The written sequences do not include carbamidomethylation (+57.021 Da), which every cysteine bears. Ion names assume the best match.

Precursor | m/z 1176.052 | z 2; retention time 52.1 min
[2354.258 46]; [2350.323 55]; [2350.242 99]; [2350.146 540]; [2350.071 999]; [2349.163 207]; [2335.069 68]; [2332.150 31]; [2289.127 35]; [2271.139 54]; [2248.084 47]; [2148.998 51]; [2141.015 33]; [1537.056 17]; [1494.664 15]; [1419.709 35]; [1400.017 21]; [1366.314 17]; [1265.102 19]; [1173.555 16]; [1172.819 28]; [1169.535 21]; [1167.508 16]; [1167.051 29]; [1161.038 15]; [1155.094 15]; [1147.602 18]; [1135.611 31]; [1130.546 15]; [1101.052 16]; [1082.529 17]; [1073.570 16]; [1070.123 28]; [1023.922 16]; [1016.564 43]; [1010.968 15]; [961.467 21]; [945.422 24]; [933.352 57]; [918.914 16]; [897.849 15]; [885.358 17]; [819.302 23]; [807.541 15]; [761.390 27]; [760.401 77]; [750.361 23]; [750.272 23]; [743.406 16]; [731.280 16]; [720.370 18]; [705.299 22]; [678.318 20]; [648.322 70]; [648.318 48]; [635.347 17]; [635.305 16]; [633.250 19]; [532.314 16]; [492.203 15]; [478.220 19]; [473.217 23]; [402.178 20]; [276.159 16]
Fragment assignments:
y4 478.220
y6 648.322
y7 761.390
y10 1016.564
y11 1147.602
y20^2+ 1010.968
y21 2148.998
b4 402.178
b5 473.217
b6 633.250
b8 819.302
b9 933.352
y7-18 743.406
parent-18^2+ 1167.051
parent-17^2+ 1167.508
Interpretation: AMQAACDANPSSMAAILGLDDTK
Certainty: 0.90
Close rivals: none in contention
Mods: only the fixed ones
Molecular formula: C95H159N27O36S3
Calculated mass: 2350.0603 Da
Matched intensity: 13%
Bonds covered: 12 of 22
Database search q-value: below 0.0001
Protein: Malonyl CoA-acyl carrier protein transacylase (fabD, A0A3M7LG60)
Taxon: Chryseobacterium nematophagum
Precursor neutral mass: 2350.089 Da
Order taken from the database: A1-M2, D7-A8, P10-S12, A14-I16, G18-L19, D20-K23

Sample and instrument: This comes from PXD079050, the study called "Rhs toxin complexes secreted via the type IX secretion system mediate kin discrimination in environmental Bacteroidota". The origin of the sample is Chryseobacterium nematophagum. Experimental condition: material: culture supernatant (secreted proteins); time: overnight culture; extract: TCA precipitation. Proteolysis: trypsin. Measured on timsTOF HT.